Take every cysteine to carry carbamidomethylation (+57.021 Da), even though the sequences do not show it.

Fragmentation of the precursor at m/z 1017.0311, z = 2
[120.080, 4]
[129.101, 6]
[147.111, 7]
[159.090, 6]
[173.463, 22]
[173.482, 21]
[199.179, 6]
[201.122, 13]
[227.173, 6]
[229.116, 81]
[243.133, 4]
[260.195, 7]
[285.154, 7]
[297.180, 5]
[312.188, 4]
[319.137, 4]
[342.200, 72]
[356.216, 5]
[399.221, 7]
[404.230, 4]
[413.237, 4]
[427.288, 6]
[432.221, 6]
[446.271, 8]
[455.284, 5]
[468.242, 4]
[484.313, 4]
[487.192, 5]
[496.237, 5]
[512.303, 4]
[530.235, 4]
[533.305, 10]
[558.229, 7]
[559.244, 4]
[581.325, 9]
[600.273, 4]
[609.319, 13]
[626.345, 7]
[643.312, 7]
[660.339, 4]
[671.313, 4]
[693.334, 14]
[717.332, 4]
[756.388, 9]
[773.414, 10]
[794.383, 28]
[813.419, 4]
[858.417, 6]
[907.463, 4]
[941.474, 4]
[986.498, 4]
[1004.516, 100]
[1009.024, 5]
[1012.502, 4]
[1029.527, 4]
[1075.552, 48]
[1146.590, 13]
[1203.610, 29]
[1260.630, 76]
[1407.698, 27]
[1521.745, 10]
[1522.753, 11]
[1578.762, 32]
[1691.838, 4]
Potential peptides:
1. VELLGNFGGAAPITCSWLK	firm, 99%
Modifications: only the fixed ones | Molecular formula: C93H145N23O26S | Calculated monoisotopic mass: 2032.0452 Da | Mass error: +1.2 ppm | Intensity explained: 85% | Backbone bonds with an ion: 17 of 18 | Precursor neutral mass: 2032.048 Da | Order not fixed by the main ion series: V1-E2
Peak labels: immonium F = 120.080, y1-H2O = 129.101, y1 = 147.111, immonium W = 159.090, internal LL-CO = 199.179, a2 = 201.122, internal LL = 227.173, b2 = 229.116, internal EL = 243.133, y2 = 260.195, internal LGN = 285.154, internal PIT = 312.188, internal GNF = 319.137, b3 = 342.200, internal ELL = 356.216, internal ELLG = 413.237, a4 = 427.288, internal LGNF = 432.221, y3 = 446.271, b4 = 455.284, a5 = 484.313, b5 = 512.303, y4 = 533.305, b6-NH3 = 609.319, b6 = 626.345, y5 = 693.334, b7-NH3 = 756.388, b7 = 773.414, y6 = 794.383, y7 = 907.463, b10-NH3 = 941.474, y8-H2O = 986.498, y8 = 1004.516, b11-NH3 = 1012.502, b11 = 1029.527, y9 = 1075.552, y10 = 1146.590, y11 = 1203.610, y12 = 1260.630, y13 = 1407.698, y14 = 1521.745, y14 iso1 = 1522.753, y15 = 1578.762, y16 = 1691.838

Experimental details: The analysed material came from Labeo rohita. Sample details: material: intestine tissue; treatment: vehicle (PBS injection); time: 48 hours post infection. The protease here was trypsin. Peptides were fragmented with HCD and the spectra were recorded on Orbitrap Fusion.